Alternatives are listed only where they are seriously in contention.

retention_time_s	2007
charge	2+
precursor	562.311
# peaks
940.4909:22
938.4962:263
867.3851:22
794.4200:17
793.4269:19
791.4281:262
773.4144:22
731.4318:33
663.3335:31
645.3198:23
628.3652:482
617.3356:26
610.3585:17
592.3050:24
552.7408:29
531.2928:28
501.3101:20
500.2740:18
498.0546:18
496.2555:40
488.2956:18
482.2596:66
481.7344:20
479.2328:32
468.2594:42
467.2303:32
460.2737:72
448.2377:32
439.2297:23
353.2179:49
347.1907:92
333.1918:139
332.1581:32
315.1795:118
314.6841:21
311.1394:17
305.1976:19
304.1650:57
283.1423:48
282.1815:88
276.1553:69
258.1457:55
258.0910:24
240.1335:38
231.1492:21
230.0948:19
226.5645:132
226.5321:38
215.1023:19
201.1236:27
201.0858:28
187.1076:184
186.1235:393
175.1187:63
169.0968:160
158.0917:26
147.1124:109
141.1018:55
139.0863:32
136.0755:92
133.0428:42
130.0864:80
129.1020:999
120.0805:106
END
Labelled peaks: y(1) +K at 147.1124, y(2) +E at 276.1553, y(3) +A at 347.1907, y(4) +L at 460.2737, y(6) +PA at 628.3652, y(6)^2 at 314.6841, y(7) +Y at 791.4281, y(8) +F at 938.4962, b(2) +GK at 186.1235, b(3) +F at 333.1918, b(4) +Y at 496.2555, y(1)-H2O at 129.1020, y(1)-NH3 at 130.0864, y(2)-H2O at 258.1457, y(6)-H2O at 610.3585, y(7)-H2O at 773.4144, b(2)-NH3 at 169.0968, b(3)-H2O at 315.1795, b(4)-NH3 at 479.2328, a(3) at 305.1976, a(4) at 468.2594, int(AE) at 201.0858, int(PAL) at 282.1815, int(FY-CO) at 283.1423, int(FY) at 311.1394, int(YPA) at 332.1581, int(PALA) at 353.2179, int(KFY) at 439.2297, int(PALAE) at 482.2596, immonium F at 120.0805, immonium Y at 136.0755
Peptide: GKFYPALAEK
Match confidence: 99%
Modifications: none | Elemental formula: C54H82N12O14 | Theoretical neutral mass: 1122.6073 Da | Source protein: ABC-type dipeptide transport system, periplasmic component (Ferpe_1837, H9UEE5) | Taxon: Fervidobacterium pennivorans | Residues the ladder does not order: G1-K2, P5-A6

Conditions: The analysed material came from Fervidobacterium pennivorans DSM 9078. The sample: strain: DSM 9078; genome: CP003260. Enzyme used for proteolysis: trypsin. Recorded on Orbitrap Exploris 480.